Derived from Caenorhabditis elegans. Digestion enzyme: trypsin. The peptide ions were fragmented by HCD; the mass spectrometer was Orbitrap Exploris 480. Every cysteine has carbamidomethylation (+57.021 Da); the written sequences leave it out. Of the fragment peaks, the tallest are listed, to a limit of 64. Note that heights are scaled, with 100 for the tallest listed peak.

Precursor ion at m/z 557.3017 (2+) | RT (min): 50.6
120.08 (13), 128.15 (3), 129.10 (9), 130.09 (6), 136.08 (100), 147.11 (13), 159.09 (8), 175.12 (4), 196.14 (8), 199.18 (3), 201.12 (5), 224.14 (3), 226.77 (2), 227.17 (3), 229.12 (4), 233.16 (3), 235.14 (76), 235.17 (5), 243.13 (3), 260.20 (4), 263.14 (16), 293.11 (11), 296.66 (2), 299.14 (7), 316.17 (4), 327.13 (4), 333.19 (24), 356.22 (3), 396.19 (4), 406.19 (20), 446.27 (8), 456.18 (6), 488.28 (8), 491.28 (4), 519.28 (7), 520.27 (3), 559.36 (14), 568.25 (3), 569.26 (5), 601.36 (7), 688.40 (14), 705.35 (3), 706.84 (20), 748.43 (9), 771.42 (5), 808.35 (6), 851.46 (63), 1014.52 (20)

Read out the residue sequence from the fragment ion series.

The precursor has m/z 557.3017 and charge 2+, which gives a neutral mass of 1112.589 Da.

y series (read from the C-terminus; start 19.018, water plus a proton):
y1 147.11: +128.09 = K
y2 333.19: +186.08 = W
y3 446.27: +113.08 = L/I
y4 559.36: +113.09 = L/I
y5 688.40: +129.04 = E
y6 851.46: +163.06 = Y
y7 1014.52: +163.06 = Y
Spacing between the final y ion and MH+: 99.08 = V

The peptide comes out as VYYELLWK, calculated mass 1112.591 Da. Caveat: nothing in these steps tells L from I.

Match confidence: high, 99%
Identified fragments: y1 +K 147.11; y2 +W 333.19; y3 +L 446.27; y4 +L 559.36; y5 +E 688.40; y6 +Y 851.46; y7 +Y 1014.52; b2 +VY 263.14; y1-H2O 129.10; y1-NH3 130.09; y2-NH3 316.17; a2 235.14; internal LL-CO 199.18; internal LL 227.17; internal EL 243.13; internal YE 293.11; internal YY-CO 299.14; internal YY 327.13; internal ELL 356.22; internal YEL 406.19; internal YYE 456.18; internal YELL 519.28; internal YYEL 569.26; imm. Y 136.08; imm. W 159.09